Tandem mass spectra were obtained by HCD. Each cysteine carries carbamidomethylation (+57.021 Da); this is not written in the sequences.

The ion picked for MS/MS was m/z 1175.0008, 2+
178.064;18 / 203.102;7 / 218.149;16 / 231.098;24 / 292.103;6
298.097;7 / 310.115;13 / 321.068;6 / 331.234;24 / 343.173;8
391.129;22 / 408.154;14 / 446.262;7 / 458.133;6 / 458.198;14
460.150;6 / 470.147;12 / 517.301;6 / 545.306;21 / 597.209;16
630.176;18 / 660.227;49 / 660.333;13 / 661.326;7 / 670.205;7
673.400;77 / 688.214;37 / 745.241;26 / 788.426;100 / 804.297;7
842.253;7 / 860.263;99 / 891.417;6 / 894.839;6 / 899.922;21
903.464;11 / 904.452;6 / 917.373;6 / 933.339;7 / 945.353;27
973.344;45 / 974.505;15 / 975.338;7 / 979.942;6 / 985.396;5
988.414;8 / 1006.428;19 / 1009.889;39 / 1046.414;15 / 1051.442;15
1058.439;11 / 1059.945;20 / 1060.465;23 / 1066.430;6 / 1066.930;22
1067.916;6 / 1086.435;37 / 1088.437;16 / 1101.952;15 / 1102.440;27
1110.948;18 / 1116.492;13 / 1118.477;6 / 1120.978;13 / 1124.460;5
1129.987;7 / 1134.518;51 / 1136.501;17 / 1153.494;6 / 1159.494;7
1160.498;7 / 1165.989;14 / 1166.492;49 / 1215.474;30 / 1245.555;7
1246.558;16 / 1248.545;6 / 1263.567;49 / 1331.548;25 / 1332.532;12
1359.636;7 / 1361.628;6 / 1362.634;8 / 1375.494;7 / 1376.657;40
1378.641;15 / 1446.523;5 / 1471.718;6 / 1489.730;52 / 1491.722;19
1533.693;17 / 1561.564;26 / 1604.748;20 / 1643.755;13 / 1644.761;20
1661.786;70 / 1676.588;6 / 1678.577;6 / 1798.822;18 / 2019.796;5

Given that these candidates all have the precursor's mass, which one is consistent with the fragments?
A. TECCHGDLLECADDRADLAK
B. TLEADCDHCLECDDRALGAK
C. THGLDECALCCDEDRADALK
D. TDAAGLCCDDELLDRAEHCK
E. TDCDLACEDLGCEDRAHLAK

A
The matched b and y ions number 34 for A, 7 for B, 10 for C, 2 for D and 6 for E.

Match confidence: high
Peak labels: 218.149 (y2) | 331.234 (y3) | 446.262 (y4) | 517.301 (y5) | 673.400 (y6) | 788.426 (y7) | 903.464 (y8) | 974.505 (y9) | 1134.518 (y10) | 1263.567 (y11) | 1376.657 (y12) | 1489.730 (y13) | 1604.748 (y14) | 1661.786 (y15) | 1798.822 (y16) | 899.922 (y16++) | 979.942 (y17++) | 1059.945 (y18++) | 1124.460 (y19++) | 231.098 (b2) | 391.129 (b3) | 688.214 (b5) | 745.241 (b6) | 860.263 (b7) | 973.344 (b8) | 1086.435 (b9) | 1215.474 (b10) | 1375.494 (b11) | 1446.523 (b12) | 1561.564 (b13) | 1676.588 (b14) | 1009.889 (b17++) | 1066.430 (b18++) | 1101.952 (b19++) | 1116.492 (y10-H2O) | 1245.555 (y11-H2O) | 1246.558 (y11-NH3) | 1359.636 (y12-NH3) | 1471.718 (y13-H2O) | 1643.755 (y15-H2O) | 1644.761 (y15-NH3) | 891.417 (y16-NH3++) | 1051.442 (y18-NH3++) | 670.205 (b5-H2O) | 842.253 (b7-H2O) | 203.102 (a2) | 660.227 (a5) | 945.353 (a8) | 1058.439 (a9) | 1165.989 (p-H2O++) | 1166.492 (p-NH3++) | 298.097 (internal CH) | 310.115 (internal HGD) | 321.068 (internal CC) | 343.173 (internal DRA) | 458.198 (internal ADDR) | 470.147 (internal CHGD)